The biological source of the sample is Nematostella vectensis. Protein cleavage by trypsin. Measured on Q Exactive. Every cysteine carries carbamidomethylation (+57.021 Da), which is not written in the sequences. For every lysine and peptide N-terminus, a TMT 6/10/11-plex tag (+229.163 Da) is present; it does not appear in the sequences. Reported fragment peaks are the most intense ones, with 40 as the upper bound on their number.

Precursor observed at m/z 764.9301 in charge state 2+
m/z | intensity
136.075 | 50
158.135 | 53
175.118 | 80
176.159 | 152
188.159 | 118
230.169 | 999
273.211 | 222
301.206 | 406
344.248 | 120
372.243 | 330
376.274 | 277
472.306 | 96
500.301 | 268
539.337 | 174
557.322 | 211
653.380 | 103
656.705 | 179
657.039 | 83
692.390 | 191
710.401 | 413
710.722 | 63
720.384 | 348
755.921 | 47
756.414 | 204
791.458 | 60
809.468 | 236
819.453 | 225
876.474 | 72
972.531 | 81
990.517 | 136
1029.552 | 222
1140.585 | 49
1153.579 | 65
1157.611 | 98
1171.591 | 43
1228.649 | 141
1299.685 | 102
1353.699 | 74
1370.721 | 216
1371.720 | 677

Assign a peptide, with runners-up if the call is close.
1) AAQGYVGNYK - 99%

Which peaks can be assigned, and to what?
{"136.075": "imm(Y)", "230.169": "cleaved tag", "273.211": "a1+", "301.206": "b1+", "344.248": "a2+", "372.243": "b2+", "376.274": "y1+", "472.306": "a3+", "500.301": "b3+", "539.337": "y2+", "557.322": "b4+", "653.380": "y3+", "692.390": "y4-H2O+", "710.401": "y4+", "720.384": "b5+", "755.921": "prec-H2O++", "756.414": "prec-NH3++", "791.458": "a6+", "809.468": "y5+", "819.453": "b6+", "876.474": "b7+", "972.531": "y6+", "990.517": "b8+", "1029.552": "y7+", "1140.585": "y8-NH3+", "1153.579": "b9+", "1157.611": "y8+", "1228.649": "y9+"}

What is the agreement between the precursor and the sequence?
The m/z calculates to 764.9298, so the error is +0.3 ppm.